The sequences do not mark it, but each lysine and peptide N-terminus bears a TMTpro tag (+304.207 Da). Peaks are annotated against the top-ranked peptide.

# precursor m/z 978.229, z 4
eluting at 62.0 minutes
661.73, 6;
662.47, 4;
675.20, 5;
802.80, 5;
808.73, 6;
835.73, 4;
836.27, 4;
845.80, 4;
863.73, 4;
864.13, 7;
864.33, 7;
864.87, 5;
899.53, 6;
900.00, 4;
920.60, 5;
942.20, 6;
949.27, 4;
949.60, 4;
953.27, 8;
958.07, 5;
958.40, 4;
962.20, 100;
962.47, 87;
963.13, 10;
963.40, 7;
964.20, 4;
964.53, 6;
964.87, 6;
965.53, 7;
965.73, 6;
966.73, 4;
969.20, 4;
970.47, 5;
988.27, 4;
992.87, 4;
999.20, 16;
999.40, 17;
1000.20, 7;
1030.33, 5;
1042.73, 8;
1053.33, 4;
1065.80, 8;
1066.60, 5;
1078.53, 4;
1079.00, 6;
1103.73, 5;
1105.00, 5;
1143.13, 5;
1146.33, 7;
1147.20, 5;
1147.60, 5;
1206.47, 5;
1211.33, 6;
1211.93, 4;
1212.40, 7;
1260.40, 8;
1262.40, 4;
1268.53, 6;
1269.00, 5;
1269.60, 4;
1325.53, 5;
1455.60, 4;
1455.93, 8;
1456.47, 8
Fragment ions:
- 675.20: y5
- 999.40: y8
- 1146.33: y9
- 1260.40: y10
- 953.27: a6
- 1455.93: b19²⁺ or y21-H2O²⁺
- 1147.20: y9 13C
Candidate: ADNN(+0.98)FNKEQQNAFYEILNM(+15.99)PNLNEEQR with an M+1 precursor (unlikely); ADNNFN(+0.98)KEQQNAFYEILNM(+15.99)PNLNEEQR with an M+1 precursor (unlikely); ADNN(+0.98)FNKEQQN(+0.98)AFYEILNM(+15.99)PNLNEEQR (unlikely); ADN(+0.98)NFNKEQQN(+0.98)AFYEILNM(+15.99)PNLNEEQR (unlikely)
Precursor neutral mass: 3908.887 Da (M+1 peak)

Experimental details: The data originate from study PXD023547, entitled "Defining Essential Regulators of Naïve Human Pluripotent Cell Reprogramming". The sample is from Homo sapiens. Sample conditions: material: pluripotent stem cell chromatin; extract: anti-PCGF3+5 chromatin immunoprecipitation (RIME). Digestion protease: trypsin. Which instrument and fragmentation? Orbitrap Fusion Lumos and CID. Low-resolution MS/MS; allow 0.5 m/z on fragment masses.